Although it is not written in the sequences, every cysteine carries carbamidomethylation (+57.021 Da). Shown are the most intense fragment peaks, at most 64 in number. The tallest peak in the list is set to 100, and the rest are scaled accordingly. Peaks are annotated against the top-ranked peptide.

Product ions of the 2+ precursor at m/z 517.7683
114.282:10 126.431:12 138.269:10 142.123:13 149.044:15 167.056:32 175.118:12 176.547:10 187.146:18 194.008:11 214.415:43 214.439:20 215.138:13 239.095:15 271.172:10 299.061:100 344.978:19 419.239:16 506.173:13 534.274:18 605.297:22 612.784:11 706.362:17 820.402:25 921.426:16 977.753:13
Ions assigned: y1 +R 175.118; y3 +MI 419.239; y4 +D 534.274; y5 +A 605.297; y6 +T 706.362; y7 +N 820.402; b2 +LT 215.138; y2-NH3 271.172; a2 187.146
Sequences that fit:
- LTNTADMIR (prob. 0.99)
PTMs: none; Chemical formula: C42H75N13O15S; Error: -0.6 ppm; Bond coverage: 6 of 8; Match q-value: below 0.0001; Species: Mycobacterium tuberculosis

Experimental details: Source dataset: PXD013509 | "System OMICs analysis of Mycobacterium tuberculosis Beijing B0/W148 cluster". This sample is of Mycobacterium tuberculosis origin. Sample details: material: cells; medium: Middlebrook 7H9 with OADC; extract: whole-cell lysate, in-gel trypsin digest. The proteins were cleaved with trypsin. Measured on Q Exactive.